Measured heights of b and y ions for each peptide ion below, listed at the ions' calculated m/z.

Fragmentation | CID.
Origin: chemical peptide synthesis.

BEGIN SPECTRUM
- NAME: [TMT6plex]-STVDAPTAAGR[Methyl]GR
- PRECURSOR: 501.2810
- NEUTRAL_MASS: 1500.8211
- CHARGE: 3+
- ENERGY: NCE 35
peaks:
175.119 / 2.0 y1
230.143 / 4.0 y4 2+
232.140 / 2.0 y2
301.180 / 2.0 y6 2+
317.202 / 2.0 b1
402.257 / 4.0 y3
418.250 / 4.0 b2
435.749 / 100.0 y9 2+
459.279 / 5.0 y4
493.262 / 15.0 y10 2+
517.318 / 2.0 b3
530.316 / 2.0 y5
542.797 / 2.0 y11 2+
593.320 / 3.0 y12 2+
601.353 / 3.0 y6
632.345 / 60.0 b4
635.851 / 2.0 b11 2+
664.362 / 6.0 b12 2+
702.401 / 2.0 y7
703.382 / 13.0 b5
END SPECTRUM

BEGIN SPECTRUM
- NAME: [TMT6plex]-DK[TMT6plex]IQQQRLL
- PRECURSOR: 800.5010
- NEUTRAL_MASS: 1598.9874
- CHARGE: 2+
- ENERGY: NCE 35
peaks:
345.197 / 9.0 b1
401.287 / 2.0 y3
472.302 / 2.0 b4 2+
529.346 / 3.0 y4
536.332 / 2.0 b5 2+
600.361 / 7.0 b6 2+
628.406 / 100.0 y8 2+
657.404 / 20.0 y5
678.412 / 38.0 b7 2+
702.455 / 8.0 b2
734.954 / 18.0 b8 2+
785.463 / 5.0 y6
815.539 / 3.0 b3
898.547 / 5.0 y7
943.598 / 5.0 b4
1071.656 / 5.0 b5
1199.715 / 3.0 b6
1255.805 / 10.0 y8
END SPECTRUM

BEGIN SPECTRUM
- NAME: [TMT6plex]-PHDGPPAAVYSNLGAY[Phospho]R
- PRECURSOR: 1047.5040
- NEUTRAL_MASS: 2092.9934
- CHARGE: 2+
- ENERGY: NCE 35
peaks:
418.149 / 1.0 y2
464.282 / 7.0 b2
486.759 / 1.0 b8 2+
489.186 / 3.0 y3
546.207 / 7.0 y4
561.753 / 2.0 y9 2+
579.309 / 100.0 b3
617.825 / 3.0 b10 2+
632.790 / 2.0 y11 2+
636.330 / 9.0 b4
659.291 / 8.0 y5
661.341 / 1.0 b11 2+
718.362 / 1.0 b12 2+
729.842 / 3.0 y13 2+
733.383 / 2.0 b5
758.353 / 3.0 y14 2+
773.334 / 4.0 y6
774.904 / 6.0 b13 2+
803.415 / 4.0 b14 2+
815.867 / 4.0 y15 2+
830.436 / 6.0 b6
838.933 / 2.0 b15 2+
860.366 / 12.0 y7
884.396 / 1.0 y16 2+
901.473 / 14.0 b7
960.448 / 10.0 b16 2+
972.510 / 15.0 b8
1023.430 / 18.0 y8
1071.578 / 11.0 b9
1122.498 / 6.0 y9
1193.535 / 7.0 y10
1234.642 / 11.0 b10
1264.572 / 5.0 y11
1361.625 / 14.0 y12
1435.717 / 9.0 b12
1458.678 / 9.0 y13
1515.699 / 82.0 y14
1548.801 / 7.0 b13
1605.822 / 1.0 b14
1630.726 / 7.0 y15
1767.785 / 1.0 y16
1919.889 / 4.0 b16
END SPECTRUM

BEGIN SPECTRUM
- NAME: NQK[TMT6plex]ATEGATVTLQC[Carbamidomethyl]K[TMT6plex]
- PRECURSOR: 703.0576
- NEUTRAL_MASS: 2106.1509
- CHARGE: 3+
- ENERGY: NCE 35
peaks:
300.687 / 2.0 b3 2+
332.686 / 4.0 y3 2+
376.276 / 23.0 y1
389.228 / 4.0 y4 2+
439.752 / 5.0 y5 2+
451.251 / 1.0 b6 2+
479.761 / 2.0 b7 2+
489.286 / 6.0 y6 2+
515.280 / 5.0 b8 2+
536.306 / 55.0 y2
539.810 / 5.0 y7 2+
565.804 / 5.0 b9 2+
575.329 / 6.0 y8 2+
600.367 / 4.0 b3
603.839 / 2.0 y9 2+
615.338 / 21.0 b10 2+
664.365 / 64.0 y3
665.862 / 35.0 b11 2+
668.361 / 6.0 y10 2+
671.404 / 100.0 b4
718.884 / 2.0 y11 2+
722.404 / 7.0 b12 2+
754.403 / 2.0 y12 2+
772.451 / 3.0 b5
777.449 / 37.0 y4
786.433 / 41.0 b13 2+
866.448 / 26.0 b14 2+
878.497 / 39.0 y5
901.494 / 5.0 b6
958.516 / 4.0 b7
977.565 / 10.0 y6
1029.553 / 5.0 b8
1078.613 / 3.0 y7
1130.600 / 2.0 b9
1206.671 / 1.0 y9
1229.669 / 3.0 b10
1330.716 / 1.0 b11
1443.800 / 1.0 b12
END SPECTRUM

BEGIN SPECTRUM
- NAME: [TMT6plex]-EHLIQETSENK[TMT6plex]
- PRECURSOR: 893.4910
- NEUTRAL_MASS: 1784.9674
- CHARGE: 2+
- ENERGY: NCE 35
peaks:
359.213 / 33.0 b1
376.276 / 27.0 y1
468.745 / 17.0 y6 2+
490.319 / 39.0 y2
496.272 / 63.0 b2
589.317 / 1.0 y8 2+
609.356 / 100.0 b3
619.361 / 17.0 y3
645.859 / 1.0 y9 2+
705.857 / 9.0 b10 2+
706.393 / 46.0 y4
714.388 / 25.0 y10 2+
722.440 / 83.0 b4
807.441 / 77.0 y5
850.498 / 74.0 b5
936.484 / 50.0 y6
979.541 / 49.0 b6
1064.542 / 92.0 y7
1080.589 / 12.0 b7
1167.621 / 2.0 b8
1177.626 / 91.0 y8
1290.710 / 42.0 y9
1296.663 / 17.0 b9
1410.706 / 22.0 b10
1427.769 / 39.0 y10
END SPECTRUM

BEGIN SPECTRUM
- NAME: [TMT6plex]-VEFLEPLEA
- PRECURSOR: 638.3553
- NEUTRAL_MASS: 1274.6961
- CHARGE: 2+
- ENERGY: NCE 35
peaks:
219.098 / 2.3 y2
429.234 / 47.7 y4
558.277 / 4.7 y5
605.350 / 1.2 b3
718.434 / 9.3 b4
847.476 / 100.0 b5
1057.613 / 11.6 b7
END SPECTRUM

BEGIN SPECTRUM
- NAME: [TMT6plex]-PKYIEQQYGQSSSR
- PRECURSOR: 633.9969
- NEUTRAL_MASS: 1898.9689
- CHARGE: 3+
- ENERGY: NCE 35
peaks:
228.163 / 1.0 b2 2+
262.151 / 6.0 y2
282.640 / 1.0 y5 2+
309.694 / 24.0 b3 2+
311.151 / 2.0 y6 2+
327.223 / 2.0 b1
349.183 / 12.0 y3
366.236 / 19.0 b4 2+
392.683 / 1.0 y7 2+
430.758 / 29.0 b5 2+
436.215 / 25.0 y4
455.318 / 21.0 b2
456.712 / 17.0 y8 2+
494.787 / 43.0 b6 2+
520.741 / 13.0 y9 2+
558.816 / 81.0 b7 2+
564.274 / 22.0 y5
585.263 / 29.0 y10 2+
618.381 / 55.0 b3
621.295 / 100.0 y6
640.348 / 10.0 b8 2+
641.805 / 5.0 y11 2+
668.859 / 11.0 b9 2+
723.336 / 7.0 y12 2+
731.465 / 29.0 b4
732.888 / 26.0 b10 2+
776.404 / 4.0 b11 2+
784.358 / 76.0 y7
787.384 / 7.0 y13 2+
819.920 / 12.0 b12 2+
860.508 / 25.0 b5
863.436 / 14.0 b13 2+
912.417 / 29.0 y8
988.567 / 7.0 b6
1040.476 / 14.0 y9
1116.625 / 3.0 b7
1169.518 / 14.0 y10
1279.688 / 1.0 b8
1282.602 / 1.0 y11
END SPECTRUM

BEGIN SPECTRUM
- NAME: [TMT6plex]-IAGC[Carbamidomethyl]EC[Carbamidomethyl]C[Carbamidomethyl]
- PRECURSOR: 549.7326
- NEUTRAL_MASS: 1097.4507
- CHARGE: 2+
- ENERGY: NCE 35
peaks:
179.048 / 23.0 y1
339.079 / 47.0 y2
343.254 / 22.0 b1
414.291 / 15.0 b2
468.122 / 13.0 y3
471.313 / 7.0 b3
628.152 / 8.0 y4
631.344 / 24.0 b4
685.174 / 13.0 y5
756.211 / 26.0 y6
760.386 / 85.0 b5
920.417 / 100.0 b6
END SPECTRUM

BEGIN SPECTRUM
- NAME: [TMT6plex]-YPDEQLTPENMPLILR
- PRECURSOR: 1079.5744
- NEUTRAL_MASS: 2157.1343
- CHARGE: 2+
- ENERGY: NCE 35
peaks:
393.234 / 47.0 b1
401.287 / 2.0 y3
490.286 / 3.0 b2
514.371 / 1.0 y4
605.313 / 100.0 b3
611.424 / 20.0 y5
648.871 / 1.0 y11 2+
734.356 / 28.0 b4
742.464 / 9.0 y6
834.935 / 2.0 y14 2+
856.507 / 41.0 y7
862.414 / 32.0 b5
883.461 / 5.0 y15 2+
975.498 / 43.0 b6
985.550 / 4.0 y8
1082.603 / 25.0 y9
1183.650 / 48.0 y10
1296.734 / 28.0 y11
1302.641 / 16.0 b9
1416.684 / 9.0 b10
1424.793 / 25.0 y12
1547.725 / 14.0 b11
1553.836 / 82.0 y13
1668.863 / 3.0 y14
1757.862 / 2.0 b13
1765.915 / 92.0 y15
1870.946 / 3.0 b14
1984.030 / 8.0 b15
END SPECTRUM

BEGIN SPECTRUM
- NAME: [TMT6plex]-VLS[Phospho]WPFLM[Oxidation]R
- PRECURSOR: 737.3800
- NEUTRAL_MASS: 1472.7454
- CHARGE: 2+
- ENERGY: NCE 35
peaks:
322.154 / 2.0 y2
329.239 / 12.0 b1
435.238 / 1.0 y3
442.323 / 12.0 b2
582.307 / 1.0 y4
609.321 / 3.0 b3
679.360 / 100.0 y5
795.400 / 2.0 b4
865.439 / 46.0 y6
1032.437 / 4.0 y7
1039.521 / 2.0 b6
1145.521 / 2.0 y8
1152.606 / 4.0 b7
1299.641 / 3.0 b8
END SPECTRUM